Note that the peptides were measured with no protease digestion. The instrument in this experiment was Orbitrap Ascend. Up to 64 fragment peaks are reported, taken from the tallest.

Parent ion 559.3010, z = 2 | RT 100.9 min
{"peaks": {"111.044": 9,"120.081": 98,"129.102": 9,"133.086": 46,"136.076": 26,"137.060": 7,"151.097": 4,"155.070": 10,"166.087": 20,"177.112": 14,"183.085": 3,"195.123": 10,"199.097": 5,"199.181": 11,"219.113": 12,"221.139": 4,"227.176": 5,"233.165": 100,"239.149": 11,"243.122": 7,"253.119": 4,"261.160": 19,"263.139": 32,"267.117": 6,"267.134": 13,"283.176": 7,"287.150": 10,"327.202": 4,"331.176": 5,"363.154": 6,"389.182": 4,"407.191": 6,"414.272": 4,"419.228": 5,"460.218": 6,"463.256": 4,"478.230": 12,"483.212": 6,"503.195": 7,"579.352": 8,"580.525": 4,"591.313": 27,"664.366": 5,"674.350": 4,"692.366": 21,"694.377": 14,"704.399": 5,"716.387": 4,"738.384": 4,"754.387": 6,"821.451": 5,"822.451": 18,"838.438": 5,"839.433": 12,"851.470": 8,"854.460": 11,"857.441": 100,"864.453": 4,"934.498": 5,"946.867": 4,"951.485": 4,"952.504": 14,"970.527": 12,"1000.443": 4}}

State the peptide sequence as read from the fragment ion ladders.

The neutral mass is 1116.587 Da for the 2+ precursor at m/z 559.3010.

y ladder as read from the C-terminus, with water plus a proton (19.018) as the base:
y1 166.087: +147.069 = F
y2 267.134: +101.047 = T
y 579.352: +312.218 = maybe R + R
y 694.377: +115.025 = D
y 857.441: +163.064 = Y
y 970.527: +113.086 = L/I
How far from the last y ion to MH+? 147.07 = F

b series, reading in from the N-terminus, initial value a proton (1.007):
b2 261.160: +260.153 = a mass that would fit F + L/I
b 738.384: +477.224 = residues left unassigned
b 851.470: +113.086 = L/I
Taking water and the last b ion from MH+ leaves 248.11 = a mass that would fit F + T

b 738.384 plus y 579.352 differs from the neutral mass plus two protons by 199.13 = a mass that would fit A + K

Together the steps give FLYD[199.13]LTF, with each open stretch written as its mass. L is written for L/I.

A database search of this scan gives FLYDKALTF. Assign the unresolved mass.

Gap 199.13 -> KA (199.132)
Its calculated mass is 1116.586 Da, and the precursor gives 1116.587.

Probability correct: 99%
Identified fragments:
immonium F: 120.081
immonium Y: 136.076
y1: 166.087
a2: 233.165
b2: 261.160
y2: 267.134
YDK internal: 407.191
KALT internal: 414.272
YDKA internal: 478.230
y5: 579.352
y6: 694.377
b6: 738.384
y7-H2O: 839.433
b7: 851.470
y7: 857.441
b8-H2O: 934.498
y8: 970.527